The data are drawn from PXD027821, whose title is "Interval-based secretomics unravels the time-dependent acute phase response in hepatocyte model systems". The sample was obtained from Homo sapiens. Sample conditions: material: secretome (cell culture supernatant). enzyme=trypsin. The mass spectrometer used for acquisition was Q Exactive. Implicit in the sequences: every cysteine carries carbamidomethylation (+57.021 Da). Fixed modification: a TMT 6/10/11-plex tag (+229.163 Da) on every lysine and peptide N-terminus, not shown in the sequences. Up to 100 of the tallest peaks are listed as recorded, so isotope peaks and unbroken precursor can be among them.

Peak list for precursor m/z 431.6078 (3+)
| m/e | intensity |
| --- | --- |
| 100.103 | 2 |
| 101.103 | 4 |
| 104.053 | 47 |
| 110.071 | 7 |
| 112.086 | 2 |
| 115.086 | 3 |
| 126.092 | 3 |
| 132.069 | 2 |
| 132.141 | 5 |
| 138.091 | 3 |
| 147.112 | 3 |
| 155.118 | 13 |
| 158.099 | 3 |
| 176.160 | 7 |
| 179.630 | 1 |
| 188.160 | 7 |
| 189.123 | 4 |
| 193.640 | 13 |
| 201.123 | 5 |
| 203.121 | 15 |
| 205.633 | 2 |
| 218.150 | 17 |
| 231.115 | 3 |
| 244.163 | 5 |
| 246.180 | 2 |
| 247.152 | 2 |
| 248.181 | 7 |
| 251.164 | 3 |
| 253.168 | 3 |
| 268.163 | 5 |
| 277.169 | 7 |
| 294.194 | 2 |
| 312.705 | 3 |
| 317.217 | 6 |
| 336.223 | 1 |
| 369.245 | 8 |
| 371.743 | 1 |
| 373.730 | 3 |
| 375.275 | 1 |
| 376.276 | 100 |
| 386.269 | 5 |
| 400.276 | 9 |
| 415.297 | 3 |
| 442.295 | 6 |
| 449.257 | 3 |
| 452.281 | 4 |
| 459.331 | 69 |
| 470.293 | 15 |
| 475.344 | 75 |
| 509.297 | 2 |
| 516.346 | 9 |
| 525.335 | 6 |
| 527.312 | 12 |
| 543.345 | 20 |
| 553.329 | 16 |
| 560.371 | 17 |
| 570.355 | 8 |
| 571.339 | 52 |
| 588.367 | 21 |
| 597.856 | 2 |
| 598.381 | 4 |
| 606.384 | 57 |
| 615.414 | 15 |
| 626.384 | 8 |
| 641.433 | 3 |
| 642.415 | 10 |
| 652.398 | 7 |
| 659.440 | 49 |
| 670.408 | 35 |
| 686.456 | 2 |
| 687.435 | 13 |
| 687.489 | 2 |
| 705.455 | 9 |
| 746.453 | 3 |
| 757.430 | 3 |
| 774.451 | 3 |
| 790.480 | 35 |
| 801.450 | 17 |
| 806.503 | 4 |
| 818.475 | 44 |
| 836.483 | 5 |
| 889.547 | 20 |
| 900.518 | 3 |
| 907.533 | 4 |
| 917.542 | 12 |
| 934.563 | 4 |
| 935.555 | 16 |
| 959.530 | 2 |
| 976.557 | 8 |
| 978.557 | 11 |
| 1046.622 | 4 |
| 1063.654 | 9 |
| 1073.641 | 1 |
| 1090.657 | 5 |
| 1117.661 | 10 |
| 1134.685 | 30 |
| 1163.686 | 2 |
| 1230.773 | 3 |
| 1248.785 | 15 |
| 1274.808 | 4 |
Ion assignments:
mz,ion
376.276,y1
475.344,y2
606.384,y3
705.455,y4
806.503,y5
386.269,b1
193.640,b1++
244.163,b2++
588.367,b3
687.435,b4
818.475,b5
917.542,b6
470.293,b2-NH3
570.355,b3-H2O
571.339,b3-NH3
670.408,b4-NH3
801.450,b5-NH3
900.518,b6-NH3
560.371,a3
659.440,a4
790.480,a5
889.547,a6
201.123,internal TV
203.121,internal VM-CO
231.115,internal VM
104.053,immonium M
112.086,immonium R-NH3
Best candidate: RTTVMVK, 0.99
Theoretical neutral mass: 1291.8052 Da | Backbone bonds with an ion: 6 of 6 | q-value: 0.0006 | Observed mass: 1291.802 Da